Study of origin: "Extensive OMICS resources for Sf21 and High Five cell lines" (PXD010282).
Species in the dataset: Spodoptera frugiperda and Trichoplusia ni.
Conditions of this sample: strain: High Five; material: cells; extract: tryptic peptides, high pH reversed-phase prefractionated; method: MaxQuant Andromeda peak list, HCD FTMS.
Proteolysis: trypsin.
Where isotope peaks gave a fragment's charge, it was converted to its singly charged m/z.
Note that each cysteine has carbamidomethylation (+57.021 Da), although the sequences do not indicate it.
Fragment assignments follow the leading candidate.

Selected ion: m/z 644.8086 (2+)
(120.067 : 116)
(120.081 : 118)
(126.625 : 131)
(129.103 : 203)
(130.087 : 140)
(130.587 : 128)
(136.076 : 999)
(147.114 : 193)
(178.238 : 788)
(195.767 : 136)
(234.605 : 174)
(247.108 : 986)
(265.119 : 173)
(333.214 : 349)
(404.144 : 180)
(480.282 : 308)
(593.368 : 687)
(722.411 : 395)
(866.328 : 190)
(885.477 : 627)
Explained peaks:
mz,ion
147.114,y1
333.214,y3
480.282,y4
593.368,y5
722.411,y6
885.477,y7
404.144,b3
129.103,y1-H2O
130.087,y1-NH3
247.108,a2
120.081,F immonium
136.076,Y immonium
Matches: {"(pyro)-QYEYELFSVK": "99%"}
Modifications: cyclisation to pyroglutamate on the N-terminus
Elemental formula: C62H85N11O19
Calculated mass: 1287.6023 Da
Error: +0.3 ppm
Intensity explained: 74%
Backbone bonds with an ion: 6 of 9
Neutral mass: 1287.603 Da
Order taken from the database: Q1-E3, S8-V9